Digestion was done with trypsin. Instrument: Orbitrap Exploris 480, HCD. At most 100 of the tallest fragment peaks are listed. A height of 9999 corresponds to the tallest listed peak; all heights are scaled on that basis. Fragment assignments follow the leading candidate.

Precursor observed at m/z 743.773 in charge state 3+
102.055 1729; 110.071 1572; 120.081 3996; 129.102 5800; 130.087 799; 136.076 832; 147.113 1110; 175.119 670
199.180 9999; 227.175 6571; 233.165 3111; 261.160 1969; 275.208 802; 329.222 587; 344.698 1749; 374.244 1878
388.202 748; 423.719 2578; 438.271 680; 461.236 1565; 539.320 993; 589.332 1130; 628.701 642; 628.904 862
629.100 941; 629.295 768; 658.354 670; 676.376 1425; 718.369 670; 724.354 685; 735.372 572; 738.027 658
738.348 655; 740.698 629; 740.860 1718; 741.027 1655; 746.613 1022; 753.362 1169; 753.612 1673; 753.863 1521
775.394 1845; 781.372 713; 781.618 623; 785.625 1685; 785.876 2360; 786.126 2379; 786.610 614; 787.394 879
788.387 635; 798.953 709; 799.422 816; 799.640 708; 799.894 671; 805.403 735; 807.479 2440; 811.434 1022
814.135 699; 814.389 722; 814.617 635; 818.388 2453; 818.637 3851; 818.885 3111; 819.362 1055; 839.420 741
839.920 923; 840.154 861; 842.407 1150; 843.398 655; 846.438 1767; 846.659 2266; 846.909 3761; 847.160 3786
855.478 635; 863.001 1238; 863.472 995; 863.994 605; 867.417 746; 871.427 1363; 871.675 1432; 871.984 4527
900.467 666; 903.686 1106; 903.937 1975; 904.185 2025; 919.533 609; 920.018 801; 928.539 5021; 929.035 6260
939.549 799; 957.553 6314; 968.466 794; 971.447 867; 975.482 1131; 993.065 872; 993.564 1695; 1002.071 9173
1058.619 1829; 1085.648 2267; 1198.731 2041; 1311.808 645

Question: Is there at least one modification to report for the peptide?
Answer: No, none.

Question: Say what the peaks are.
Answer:
m/z 147.113: y(1) +K
m/z 275.208: y(2) +K
m/z 438.271: y(3) +Y
m/z 539.320: y(4) +T
m/z 676.376: y(5) +H
m/z 957.553: y(8) +PAI
m/z 1085.648: y(9) +K
m/z 1198.731: y(10) +L
m/z 1311.808: y(11) +L
m/z 807.479: y(14)++ +SNT
m/z 928.539: y(16)++ +LE
m/z 1002.071: y(17)++ +F
m/z 1058.619: y(18)++ +L
m/z 227.175: b(2) +IL
m/z 374.244: b(3) +F
m/z 129.102: y(1)-H2O
m/z 130.087: y(1)-NH3
m/z 261.160: y(4)-H2O++
m/z 939.549: y(8)-H2O
m/z 798.953: y(14)-NH3++
m/z 919.533: y(16)-H2O++
m/z 920.018: y(16)-NH3++
m/z 993.065: y(17)-H2O++
m/z 993.564: y(17)-NH3++
m/z 199.180: a(2)
m/z 102.055: E immonium
m/z 110.071: H immonium
m/z 120.081: F immonium
m/z 136.076: Y immonium
m/z 929.035: y(16)++ 13C

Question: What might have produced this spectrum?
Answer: ILFLESNTLLKPAIHTYKK
Confidence: near certain, 99%

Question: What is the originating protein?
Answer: Transcriptional regulator, MarR family with acetyltransferase activity (Amuc_0834, B2UQD2), residues 274 to 292.

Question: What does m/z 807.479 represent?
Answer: The signal at m/z 807.479 is annotated y(14)++: the last 14 residues (SNTLLKPAIHTYKK), charge 2+.

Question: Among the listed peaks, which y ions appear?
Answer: y1, y2, y3, y4, y5, y8, y9, y10, y11, y14, y16, y17 and y18.